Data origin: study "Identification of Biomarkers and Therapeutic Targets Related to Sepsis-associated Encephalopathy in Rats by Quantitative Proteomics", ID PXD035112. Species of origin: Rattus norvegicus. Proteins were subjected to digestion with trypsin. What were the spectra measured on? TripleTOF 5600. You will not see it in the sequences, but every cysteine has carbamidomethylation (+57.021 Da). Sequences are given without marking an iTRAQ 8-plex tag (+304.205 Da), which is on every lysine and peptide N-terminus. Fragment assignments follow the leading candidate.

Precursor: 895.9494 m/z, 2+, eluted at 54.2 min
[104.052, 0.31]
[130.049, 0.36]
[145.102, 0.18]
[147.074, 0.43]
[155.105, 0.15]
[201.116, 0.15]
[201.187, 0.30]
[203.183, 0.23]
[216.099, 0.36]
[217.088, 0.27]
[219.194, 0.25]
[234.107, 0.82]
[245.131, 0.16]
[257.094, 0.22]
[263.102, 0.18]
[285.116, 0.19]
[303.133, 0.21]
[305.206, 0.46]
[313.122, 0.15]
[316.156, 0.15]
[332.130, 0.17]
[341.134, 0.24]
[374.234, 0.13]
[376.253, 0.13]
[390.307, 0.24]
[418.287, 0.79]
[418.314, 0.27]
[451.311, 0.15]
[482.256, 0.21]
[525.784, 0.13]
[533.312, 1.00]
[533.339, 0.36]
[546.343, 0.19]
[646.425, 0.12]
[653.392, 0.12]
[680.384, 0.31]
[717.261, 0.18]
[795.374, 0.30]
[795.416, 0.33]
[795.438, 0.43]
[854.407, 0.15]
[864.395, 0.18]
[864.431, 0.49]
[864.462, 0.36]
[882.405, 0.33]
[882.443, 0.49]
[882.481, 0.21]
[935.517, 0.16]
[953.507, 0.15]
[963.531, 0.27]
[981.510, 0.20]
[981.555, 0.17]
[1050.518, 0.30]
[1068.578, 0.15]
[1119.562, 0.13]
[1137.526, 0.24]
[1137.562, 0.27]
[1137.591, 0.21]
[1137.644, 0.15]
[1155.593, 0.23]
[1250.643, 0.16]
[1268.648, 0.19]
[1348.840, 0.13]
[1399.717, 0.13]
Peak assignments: 147.074 is y1 +Q, 234.107 is y2 +S, 418.287 is b1 +I, 533.312 is b2 +D, 680.384 is b3 +F, 795.416 is b4 +D, 882.443 is b5 +S, 981.510 is b6 +V, 1155.593 is b8 +SS, 1268.648 is b9 +I, 1399.717 is b10 +M, 130.049 is y1-NH3, 216.099 is y2-H2O, 303.133 is y3-H2O, 864.431 is b5-H2O, 1050.518 is b7-H2O, 1137.562 is b8-H2O, 1250.643 is b9-H2O, 390.307 is a1, 104.052 is immonium M
Assignment: IDFDSVSSIMASSQ [very high]
Mods: only the fixed ones
Calculated monoisotopic mass: 1789.8711 Da
Error: +7.3 ppm
Cleavages seen: 11 of 13
Species: Rattus norvegicus